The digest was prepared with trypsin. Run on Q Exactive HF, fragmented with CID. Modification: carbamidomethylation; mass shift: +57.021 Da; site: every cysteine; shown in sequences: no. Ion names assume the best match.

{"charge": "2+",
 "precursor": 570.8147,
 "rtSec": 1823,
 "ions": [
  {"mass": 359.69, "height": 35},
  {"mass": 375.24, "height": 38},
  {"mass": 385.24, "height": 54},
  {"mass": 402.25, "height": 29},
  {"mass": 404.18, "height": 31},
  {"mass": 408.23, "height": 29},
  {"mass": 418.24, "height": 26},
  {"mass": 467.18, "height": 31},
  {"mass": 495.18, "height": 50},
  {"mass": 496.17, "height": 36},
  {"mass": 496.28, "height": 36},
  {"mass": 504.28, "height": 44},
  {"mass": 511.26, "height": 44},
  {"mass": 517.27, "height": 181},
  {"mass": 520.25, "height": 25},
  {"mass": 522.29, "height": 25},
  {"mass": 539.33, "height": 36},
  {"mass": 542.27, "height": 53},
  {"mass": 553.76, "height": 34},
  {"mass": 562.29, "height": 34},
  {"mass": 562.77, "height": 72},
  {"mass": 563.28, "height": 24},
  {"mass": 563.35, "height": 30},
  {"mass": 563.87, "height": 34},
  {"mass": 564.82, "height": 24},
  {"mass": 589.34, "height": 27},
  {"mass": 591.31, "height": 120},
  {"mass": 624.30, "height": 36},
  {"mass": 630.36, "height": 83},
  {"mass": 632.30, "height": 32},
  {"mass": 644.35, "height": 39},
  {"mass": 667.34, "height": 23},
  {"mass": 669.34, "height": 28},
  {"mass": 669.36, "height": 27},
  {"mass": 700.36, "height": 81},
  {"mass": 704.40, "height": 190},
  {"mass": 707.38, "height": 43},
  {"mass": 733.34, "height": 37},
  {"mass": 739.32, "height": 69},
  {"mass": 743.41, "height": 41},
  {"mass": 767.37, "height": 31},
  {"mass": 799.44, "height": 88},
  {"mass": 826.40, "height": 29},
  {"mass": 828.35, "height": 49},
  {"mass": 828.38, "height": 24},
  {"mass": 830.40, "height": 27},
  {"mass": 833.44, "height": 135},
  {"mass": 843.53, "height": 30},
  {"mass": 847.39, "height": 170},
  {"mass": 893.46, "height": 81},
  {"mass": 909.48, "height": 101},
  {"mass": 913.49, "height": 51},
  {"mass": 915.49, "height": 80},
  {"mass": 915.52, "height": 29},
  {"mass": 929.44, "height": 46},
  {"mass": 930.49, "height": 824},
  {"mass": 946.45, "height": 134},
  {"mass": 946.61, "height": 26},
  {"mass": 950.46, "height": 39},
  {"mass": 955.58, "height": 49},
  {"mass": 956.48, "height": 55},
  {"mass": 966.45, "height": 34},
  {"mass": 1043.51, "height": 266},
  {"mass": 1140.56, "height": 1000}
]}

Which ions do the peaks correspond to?
375.24 is y3 +LSR, 504.28 is y4 +E, 591.31 is y5 +S, 704.40 is y6 +L, 833.44 is y7 +E, 930.49 is y8 +P, 522.29 is y9^2+ +I

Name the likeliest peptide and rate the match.
1) PIPELSELSR	0.99

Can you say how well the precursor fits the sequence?
The error is -3.3 ppm relative to the theoretical m/z of 570.8166.

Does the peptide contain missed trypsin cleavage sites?
There are none.

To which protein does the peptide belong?
Unconventional myosin-XVIIIa (Myo18a, Q9JMH9), residues 309 to 318.

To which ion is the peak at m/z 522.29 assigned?
That peak, m/z 522.29, is y9^2+: the last 9 residues (IPELSELSR), charge 2+.